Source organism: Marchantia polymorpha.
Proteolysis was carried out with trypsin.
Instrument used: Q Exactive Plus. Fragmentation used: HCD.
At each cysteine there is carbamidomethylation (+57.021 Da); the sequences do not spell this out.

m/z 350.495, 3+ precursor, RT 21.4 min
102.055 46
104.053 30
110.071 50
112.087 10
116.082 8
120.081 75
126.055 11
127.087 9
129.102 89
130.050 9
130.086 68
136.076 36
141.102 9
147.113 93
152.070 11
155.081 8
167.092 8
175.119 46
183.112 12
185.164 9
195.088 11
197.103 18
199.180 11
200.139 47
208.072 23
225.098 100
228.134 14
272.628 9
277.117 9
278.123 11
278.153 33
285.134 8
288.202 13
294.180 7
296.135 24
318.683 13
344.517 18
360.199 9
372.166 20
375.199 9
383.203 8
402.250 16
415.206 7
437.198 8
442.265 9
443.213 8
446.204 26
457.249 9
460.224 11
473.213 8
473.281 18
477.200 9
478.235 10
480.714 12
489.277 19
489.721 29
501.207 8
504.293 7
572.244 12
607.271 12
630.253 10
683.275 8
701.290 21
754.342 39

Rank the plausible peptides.
  ASHFEEAMK - 99%

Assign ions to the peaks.
ion	m/z
imm. E	102.055
imm. M	104.053
imm. H	110.071
imm. F	120.081
y1-H2O	129.102
y1-NH3	130.086
y1	147.113
int. SH-CO	197.103
int. SH	225.098
int. FE	277.117
b3-H2O	278.123
y2	278.153
int. HF	285.134
b3	296.135
int. SHF	372.166
y7-H2O++	437.198
y7++	446.204
y4-H2O	460.224
int. FEEA	477.200
y4	478.235
y8-H2O++	480.714
y8++	489.721
int. SHFE	501.207
b5	572.244
y5	607.271
b6-H2O	683.275
b6	701.290
y6	754.342

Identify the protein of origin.
Uncharacterized protein (Mp_1g02450, A0AAF6AKQ7), residues 736 to 744 (not unique: other genes encoding it, 2).

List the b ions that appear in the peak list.
b3, b5 and b6.

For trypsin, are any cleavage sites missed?
There are none.